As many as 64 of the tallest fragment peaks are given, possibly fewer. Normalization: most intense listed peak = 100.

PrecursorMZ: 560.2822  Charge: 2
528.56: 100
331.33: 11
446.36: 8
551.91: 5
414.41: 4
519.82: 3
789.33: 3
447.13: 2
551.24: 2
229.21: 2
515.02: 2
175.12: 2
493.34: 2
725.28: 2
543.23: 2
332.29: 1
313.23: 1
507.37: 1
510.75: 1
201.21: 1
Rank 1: VEAM(ox)LNDRR
Reliability: 0.99
Modifications: oxidation on M4; Backbone bonds with an ion: 4 of 8; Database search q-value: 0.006; Measured neutral mass: 1118.550 Da; Order not fixed by the main ion series: V1-E2, A3-N6
Assignments:
528.56: 100 n/a
331.33: 11 y2
446.36: 8 y3
551.91: 5 n/a
414.41: 4 n/a
519.82: 3 n/a
789.33: 3 b7
447.13: 2 n/a
551.24: 2 prec-H2O(2+)
229.21: 2 b2
515.02: 2 n/a
175.12: 2 y1
493.34: 2 n/a
725.28: 2 n/a
543.23: 2 n/a
332.29: 1 n/a
313.23: 1 n/a
507.37: 1 n/a
510.75: 1 n/a
201.21: 1 a2

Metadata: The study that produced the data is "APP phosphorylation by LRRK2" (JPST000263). Taxonomy: Homo sapiens. The sample: material: recombinant APP751 protein, in vitro kinase reaction; treatment: LRRK2 wild-type full-length kinase assay; extract: in-gel digest (SDS-PAGE). Proteolysis: trypsin. MS instrument: Orbitrap Fusion. Low-resolution MS/MS; allow 0.5 m/z on fragment masses.